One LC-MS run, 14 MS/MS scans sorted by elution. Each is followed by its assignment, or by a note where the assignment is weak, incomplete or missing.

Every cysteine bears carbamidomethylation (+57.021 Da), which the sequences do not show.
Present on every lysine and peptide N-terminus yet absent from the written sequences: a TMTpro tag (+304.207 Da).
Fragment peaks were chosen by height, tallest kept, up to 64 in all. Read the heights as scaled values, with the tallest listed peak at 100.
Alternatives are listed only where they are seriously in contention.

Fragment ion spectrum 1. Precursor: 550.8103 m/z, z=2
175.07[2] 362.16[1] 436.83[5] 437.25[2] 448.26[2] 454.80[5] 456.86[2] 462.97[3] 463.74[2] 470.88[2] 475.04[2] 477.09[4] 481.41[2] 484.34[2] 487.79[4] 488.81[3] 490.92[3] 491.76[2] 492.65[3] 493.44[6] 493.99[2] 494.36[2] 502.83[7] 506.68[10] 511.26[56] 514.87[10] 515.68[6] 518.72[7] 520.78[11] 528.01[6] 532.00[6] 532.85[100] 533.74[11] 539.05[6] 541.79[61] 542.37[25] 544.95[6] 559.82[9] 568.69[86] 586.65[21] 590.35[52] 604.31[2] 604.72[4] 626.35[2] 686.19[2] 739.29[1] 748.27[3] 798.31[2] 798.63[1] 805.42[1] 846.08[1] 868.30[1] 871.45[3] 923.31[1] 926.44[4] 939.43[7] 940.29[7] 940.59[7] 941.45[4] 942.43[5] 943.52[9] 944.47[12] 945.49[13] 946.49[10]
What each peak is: y4 at 511.26, b3 at 590.35, b5 at 798.31, b6 at 926.44, precursor-H2O++ at 541.79
Peptide candidates:
- GLDAHQR | tentative
Observed mass: 1099.606 Da

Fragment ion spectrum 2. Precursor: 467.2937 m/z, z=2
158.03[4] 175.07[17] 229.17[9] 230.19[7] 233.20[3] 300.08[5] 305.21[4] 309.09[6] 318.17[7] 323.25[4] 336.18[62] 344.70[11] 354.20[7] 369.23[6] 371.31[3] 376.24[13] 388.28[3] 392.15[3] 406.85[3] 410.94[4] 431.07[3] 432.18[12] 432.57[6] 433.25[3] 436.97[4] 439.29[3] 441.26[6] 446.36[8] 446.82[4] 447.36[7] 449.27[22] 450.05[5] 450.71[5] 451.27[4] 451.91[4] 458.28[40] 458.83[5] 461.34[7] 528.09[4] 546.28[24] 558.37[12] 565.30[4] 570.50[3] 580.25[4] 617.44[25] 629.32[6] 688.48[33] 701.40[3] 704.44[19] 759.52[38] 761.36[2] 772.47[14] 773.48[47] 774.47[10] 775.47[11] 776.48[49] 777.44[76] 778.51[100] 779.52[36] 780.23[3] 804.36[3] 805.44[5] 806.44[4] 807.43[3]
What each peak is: y1 at 175.07, y4 at 388.28, y6 at 558.37, b1 at 376.24, b2 at 447.36, b3 at 546.28, b4 at 617.44, b5 at 688.48, b6 at 759.52, y2-NH3 at 229.17, precursor-H2O++ at 458.28
Peptide candidates:
- AAVAAAR | leaning
Observed mass: 932.573 Da

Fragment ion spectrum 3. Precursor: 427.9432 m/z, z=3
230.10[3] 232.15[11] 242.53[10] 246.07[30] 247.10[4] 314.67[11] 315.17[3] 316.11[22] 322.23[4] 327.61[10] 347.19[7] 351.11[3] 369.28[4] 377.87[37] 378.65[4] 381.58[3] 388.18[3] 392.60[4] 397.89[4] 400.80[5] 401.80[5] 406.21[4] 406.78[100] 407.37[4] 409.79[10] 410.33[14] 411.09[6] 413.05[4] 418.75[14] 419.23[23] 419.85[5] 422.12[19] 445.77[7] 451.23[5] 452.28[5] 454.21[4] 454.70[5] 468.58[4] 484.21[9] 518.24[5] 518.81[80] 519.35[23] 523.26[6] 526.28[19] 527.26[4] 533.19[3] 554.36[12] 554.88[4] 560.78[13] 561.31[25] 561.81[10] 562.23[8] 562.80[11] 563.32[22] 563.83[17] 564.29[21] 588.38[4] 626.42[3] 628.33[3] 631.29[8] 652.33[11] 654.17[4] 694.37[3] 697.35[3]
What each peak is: none made
Peptide candidates: no confident match
Observed mass: 1280.808 Da

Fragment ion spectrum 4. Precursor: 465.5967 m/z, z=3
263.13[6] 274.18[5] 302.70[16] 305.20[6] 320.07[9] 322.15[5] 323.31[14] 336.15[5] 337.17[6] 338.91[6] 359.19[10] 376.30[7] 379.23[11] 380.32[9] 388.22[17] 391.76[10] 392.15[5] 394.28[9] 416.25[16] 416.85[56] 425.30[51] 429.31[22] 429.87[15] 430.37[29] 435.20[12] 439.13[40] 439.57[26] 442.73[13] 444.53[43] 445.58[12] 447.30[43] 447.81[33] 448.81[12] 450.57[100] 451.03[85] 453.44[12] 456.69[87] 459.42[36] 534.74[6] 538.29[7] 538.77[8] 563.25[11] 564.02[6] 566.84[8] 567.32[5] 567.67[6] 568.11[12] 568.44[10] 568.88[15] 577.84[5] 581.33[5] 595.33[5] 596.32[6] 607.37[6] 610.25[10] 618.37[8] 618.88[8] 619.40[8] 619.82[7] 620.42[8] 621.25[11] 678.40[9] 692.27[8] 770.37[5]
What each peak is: none made
Peptide candidates: unidentified
Observed mass: 1393.768 Da

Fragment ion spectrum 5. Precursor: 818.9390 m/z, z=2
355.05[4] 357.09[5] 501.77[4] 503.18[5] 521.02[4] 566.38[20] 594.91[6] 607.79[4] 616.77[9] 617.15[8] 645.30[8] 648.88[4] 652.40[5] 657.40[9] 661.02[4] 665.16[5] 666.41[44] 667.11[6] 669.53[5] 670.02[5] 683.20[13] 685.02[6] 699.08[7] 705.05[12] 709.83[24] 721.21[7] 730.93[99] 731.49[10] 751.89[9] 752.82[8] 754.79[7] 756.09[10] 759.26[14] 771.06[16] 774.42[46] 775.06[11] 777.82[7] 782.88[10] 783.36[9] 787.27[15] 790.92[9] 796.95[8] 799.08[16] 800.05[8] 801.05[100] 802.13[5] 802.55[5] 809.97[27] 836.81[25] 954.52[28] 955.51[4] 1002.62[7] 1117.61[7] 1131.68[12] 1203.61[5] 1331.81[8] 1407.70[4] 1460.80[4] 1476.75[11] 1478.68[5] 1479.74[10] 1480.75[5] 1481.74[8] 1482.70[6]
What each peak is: y11 at 1203.61, b6 at 1002.62, b7 at 1131.68, b7++ at 566.38, b9 at 1331.81, b9++ at 666.41, b10 at 1460.80, b10++ at 730.93, b11++ at 774.42, b8++ or y6-H2O at 617.15, precursor-H2O++ at 809.97
Peptide candidates:
- ERELGIETVESA | fairly confident
Chemical formula: C63[13C]7H118N16[15N]2O26 | Share of listed intensity explained: 34% | Backbone bonds with an ion: 6 of 11 | Observed mass: 1635.863 Da

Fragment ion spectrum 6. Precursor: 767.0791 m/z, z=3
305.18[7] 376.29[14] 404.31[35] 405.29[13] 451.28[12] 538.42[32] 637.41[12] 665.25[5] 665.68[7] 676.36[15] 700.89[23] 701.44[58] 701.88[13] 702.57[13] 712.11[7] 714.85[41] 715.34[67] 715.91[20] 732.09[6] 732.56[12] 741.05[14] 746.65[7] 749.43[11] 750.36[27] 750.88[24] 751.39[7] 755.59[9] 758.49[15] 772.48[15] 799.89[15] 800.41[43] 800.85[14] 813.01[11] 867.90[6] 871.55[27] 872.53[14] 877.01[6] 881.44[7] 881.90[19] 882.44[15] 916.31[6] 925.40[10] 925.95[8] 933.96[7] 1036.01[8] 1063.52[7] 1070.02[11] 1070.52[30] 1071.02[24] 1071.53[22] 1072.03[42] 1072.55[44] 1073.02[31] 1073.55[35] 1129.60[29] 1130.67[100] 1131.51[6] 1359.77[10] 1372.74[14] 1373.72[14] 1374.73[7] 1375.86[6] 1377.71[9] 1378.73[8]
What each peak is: none made
Peptide candidates: no peptide assigned
Observed mass: 2298.215 Da

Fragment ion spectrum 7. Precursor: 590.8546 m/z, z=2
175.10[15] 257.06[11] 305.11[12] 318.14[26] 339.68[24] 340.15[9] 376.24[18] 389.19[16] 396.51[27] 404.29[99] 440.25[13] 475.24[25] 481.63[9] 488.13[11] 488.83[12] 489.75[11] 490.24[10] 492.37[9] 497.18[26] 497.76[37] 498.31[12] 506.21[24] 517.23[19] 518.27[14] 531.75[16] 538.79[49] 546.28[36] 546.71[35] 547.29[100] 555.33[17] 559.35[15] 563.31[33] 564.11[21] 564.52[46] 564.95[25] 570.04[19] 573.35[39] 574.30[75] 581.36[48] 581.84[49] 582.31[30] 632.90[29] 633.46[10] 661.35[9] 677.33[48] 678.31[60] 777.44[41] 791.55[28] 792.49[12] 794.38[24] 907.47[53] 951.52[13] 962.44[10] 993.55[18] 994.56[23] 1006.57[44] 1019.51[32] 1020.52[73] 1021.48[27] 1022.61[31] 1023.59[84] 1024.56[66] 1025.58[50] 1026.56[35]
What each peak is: y1 at 175.10, y7 at 777.44, y7++ at 389.19, b1 at 404.29, b2 at 475.24, b5 at 794.38, b6 at 907.47, b7 at 1006.57, y2-NH3 at 257.06, a1 at 376.24, precursor-H2O++ at 581.84
Peptide candidates:
- VADFGLVR | tentative
Observed mass: 1179.695 Da

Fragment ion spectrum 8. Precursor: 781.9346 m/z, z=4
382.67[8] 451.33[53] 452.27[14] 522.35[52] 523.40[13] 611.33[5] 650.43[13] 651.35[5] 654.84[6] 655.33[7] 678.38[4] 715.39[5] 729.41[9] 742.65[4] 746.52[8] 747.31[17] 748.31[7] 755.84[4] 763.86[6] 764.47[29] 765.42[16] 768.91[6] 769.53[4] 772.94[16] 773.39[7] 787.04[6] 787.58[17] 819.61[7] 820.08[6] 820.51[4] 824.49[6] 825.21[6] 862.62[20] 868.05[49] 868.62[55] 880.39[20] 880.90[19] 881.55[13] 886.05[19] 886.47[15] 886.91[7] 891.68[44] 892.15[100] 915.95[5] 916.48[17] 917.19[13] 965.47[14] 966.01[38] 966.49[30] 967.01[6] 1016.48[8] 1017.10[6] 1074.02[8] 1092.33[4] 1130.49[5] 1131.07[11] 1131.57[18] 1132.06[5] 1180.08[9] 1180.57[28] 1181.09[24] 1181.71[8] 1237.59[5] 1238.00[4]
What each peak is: none made
Peptide candidates: no confident match
Observed mass: 3123.709 Da

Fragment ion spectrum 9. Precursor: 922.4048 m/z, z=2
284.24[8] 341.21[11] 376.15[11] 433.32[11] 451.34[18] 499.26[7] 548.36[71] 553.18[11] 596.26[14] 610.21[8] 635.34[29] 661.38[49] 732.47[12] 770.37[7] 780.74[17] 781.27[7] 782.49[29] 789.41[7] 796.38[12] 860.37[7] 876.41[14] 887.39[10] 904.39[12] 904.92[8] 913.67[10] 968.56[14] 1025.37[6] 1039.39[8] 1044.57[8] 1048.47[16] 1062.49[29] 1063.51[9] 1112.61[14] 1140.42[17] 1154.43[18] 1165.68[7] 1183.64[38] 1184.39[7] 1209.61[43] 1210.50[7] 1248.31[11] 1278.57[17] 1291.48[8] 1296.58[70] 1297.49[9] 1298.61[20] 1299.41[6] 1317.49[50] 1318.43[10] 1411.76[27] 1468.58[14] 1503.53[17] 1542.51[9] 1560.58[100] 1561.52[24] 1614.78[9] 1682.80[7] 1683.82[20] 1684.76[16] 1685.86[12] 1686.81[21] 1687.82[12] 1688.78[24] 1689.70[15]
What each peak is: none made
Peptide candidates: no confident match
Observed mass: 1842.795 Da

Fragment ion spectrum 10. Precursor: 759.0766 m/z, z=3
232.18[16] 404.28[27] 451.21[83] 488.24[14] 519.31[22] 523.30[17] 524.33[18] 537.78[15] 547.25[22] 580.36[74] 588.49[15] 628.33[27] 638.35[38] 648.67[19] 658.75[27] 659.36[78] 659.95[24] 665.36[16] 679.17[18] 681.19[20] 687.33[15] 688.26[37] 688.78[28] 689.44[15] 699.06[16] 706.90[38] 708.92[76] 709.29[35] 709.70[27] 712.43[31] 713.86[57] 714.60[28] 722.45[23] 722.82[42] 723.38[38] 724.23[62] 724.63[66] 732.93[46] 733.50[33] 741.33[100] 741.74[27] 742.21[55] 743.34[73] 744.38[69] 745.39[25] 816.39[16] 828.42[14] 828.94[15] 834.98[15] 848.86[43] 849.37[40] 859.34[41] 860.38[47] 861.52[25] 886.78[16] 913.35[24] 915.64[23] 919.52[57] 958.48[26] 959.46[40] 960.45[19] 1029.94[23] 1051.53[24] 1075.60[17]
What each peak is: none made
Peptide candidates: unassigned
Observed mass: 2274.208 Da

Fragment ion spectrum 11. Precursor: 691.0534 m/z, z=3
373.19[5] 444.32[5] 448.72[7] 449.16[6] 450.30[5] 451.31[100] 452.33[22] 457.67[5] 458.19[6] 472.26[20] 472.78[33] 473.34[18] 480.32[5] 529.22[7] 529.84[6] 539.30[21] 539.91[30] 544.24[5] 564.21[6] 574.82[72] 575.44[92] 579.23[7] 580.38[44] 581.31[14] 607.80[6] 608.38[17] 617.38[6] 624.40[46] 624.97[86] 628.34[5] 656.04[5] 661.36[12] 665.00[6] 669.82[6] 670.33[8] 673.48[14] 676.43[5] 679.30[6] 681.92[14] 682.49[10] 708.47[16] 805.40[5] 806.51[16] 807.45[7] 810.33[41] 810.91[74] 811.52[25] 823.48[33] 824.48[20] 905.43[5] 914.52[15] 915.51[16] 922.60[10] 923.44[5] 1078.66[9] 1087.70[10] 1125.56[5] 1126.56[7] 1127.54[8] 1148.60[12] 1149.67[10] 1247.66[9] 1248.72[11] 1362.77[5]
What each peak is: none made
Peptide candidates: not identified
Observed mass: 2070.138 Da

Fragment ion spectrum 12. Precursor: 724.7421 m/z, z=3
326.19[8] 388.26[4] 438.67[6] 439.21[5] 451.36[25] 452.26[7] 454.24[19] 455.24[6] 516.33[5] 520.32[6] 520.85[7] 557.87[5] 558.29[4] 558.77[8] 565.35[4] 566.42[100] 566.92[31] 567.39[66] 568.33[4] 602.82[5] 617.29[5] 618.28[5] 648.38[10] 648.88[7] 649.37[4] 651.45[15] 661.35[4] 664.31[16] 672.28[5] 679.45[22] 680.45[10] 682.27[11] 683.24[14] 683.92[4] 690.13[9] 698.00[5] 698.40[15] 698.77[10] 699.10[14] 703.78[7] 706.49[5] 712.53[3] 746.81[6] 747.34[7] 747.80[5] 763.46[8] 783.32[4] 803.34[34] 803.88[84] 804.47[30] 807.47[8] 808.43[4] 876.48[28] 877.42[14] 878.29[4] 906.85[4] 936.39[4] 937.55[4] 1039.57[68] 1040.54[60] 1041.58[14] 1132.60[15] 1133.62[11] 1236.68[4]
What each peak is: none made
Peptide candidates: no confident match
Observed mass: 2171.204 Da

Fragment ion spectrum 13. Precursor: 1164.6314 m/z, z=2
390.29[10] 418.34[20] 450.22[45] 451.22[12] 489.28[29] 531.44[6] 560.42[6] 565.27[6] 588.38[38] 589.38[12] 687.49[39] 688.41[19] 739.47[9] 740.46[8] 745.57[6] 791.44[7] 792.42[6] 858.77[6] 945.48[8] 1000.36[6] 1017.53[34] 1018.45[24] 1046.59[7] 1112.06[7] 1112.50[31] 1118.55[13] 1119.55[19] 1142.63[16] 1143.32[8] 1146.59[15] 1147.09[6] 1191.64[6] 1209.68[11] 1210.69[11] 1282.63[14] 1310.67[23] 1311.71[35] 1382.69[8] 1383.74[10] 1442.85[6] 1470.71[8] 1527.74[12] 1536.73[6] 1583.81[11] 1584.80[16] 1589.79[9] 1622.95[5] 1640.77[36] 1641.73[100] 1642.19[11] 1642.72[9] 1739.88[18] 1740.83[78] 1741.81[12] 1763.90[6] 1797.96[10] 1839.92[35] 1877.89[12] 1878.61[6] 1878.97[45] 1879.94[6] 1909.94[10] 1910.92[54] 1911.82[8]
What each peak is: y4 at 450.22, y5 at 565.27, y7 at 791.44, y9 at 1017.53, y10 at 1118.55, y12 at 1382.69, y15 at 1583.81, y16 at 1640.77, y17 at 1739.88, y19 at 1909.94, b1 at 418.34, b2 at 489.28, b3 at 588.38, b4 at 687.49, b8 at 945.48, b9 at 1046.59, b10 at 1209.68, b11 at 1310.67, b13 at 1536.73, b16 at 1877.89, y9-NH3 at 1000.36, b10-H2O at 1191.64, a1 at 390.29, a3 at 560.42, y4 isotope at 451.22, b3 isotope at 589.38, b4 isotope at 688.41, y9 isotope at 1018.45
Peptide candidates:
- LAVVGGGSTYTPELIDGFAR picked at isotope +1 | fairly confident
Chemical formula: C99[13C]7H168N24[15N]2O32 | Share of listed intensity explained: 42% | Backbone bonds with an ion: 12 of 19 | Observed mass: 2327.248 Da (M+1 peak)

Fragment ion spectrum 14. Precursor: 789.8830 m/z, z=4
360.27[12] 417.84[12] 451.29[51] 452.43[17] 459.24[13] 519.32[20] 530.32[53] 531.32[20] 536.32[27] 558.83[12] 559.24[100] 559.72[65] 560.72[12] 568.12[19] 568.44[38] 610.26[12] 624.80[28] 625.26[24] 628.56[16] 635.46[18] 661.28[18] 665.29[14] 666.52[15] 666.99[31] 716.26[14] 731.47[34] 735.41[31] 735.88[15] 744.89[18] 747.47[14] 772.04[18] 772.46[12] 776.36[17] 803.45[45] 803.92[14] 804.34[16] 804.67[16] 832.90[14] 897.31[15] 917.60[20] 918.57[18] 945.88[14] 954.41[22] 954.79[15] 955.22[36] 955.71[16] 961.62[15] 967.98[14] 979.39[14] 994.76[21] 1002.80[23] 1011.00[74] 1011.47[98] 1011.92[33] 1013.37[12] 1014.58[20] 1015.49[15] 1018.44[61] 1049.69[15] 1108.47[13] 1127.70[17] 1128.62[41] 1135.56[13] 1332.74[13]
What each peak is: none made
Peptide candidates: not identified
Observed mass: 3155.503 Da

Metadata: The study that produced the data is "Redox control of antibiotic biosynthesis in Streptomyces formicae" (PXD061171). The sample analysed here came from Streptomyces formicae. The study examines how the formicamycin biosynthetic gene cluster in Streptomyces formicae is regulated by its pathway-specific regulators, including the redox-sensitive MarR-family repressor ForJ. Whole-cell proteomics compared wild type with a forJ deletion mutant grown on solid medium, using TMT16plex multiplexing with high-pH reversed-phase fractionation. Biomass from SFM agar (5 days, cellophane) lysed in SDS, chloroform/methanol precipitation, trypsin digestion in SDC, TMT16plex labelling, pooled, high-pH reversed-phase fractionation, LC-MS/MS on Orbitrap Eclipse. Conditions of this sample: material: whole-cell biomass; medium: SFM agar; time: 5 days growth. Proteins were cut into peptides with trypsin. MS instrument: Orbitrap Eclipse | fragmentation: CID. Low-resolution MS/MS; allow 0.5 m/z on fragment masses.